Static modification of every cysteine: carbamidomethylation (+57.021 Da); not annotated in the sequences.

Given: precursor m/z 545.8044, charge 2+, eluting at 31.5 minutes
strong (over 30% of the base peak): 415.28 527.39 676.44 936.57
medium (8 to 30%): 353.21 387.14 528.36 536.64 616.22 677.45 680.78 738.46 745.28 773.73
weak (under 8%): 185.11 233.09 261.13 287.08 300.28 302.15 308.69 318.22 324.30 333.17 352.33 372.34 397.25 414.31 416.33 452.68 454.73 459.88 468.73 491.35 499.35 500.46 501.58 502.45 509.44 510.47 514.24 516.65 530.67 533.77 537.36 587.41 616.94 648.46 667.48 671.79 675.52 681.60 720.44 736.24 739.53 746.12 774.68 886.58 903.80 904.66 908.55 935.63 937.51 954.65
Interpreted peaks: 318.22: y2, 415.28: y3, 738.46: y6, 904.66: y7, 353.21: b3, 676.44: b6, 936.57: b8, 300.28: y2-H2O, 397.25: y3-H2O, 720.44: y6-H2O, 886.58: y7-H2O, 648.46: a6, 908.55: a8, 536.64: p-H2O 2+, 416.33: y3 iso1, 677.45: b6 iso1, 739.53: y6 iso1, 937.51: b8 iso1
Call: SVR(+10.01)PPEPYK(+8.01) - confident
Mods: a heavy SILAC label on R3 and a heavy SILAC label on K9
Precursor mass error: +0.4 ppm
Matched intensity: 56%
Order not fixed by the main ion series: S1-V2, P4-E6

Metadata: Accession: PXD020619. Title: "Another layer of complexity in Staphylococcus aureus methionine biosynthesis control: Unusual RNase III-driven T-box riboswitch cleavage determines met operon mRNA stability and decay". Sample origin: Staphylococcus aureus subsp. aureus str. Newman. Protease for the digest: trypsin. Tandem mass spectra were obtained by CID. Fragment masses are of low resolution, good to about 0.5 m/z.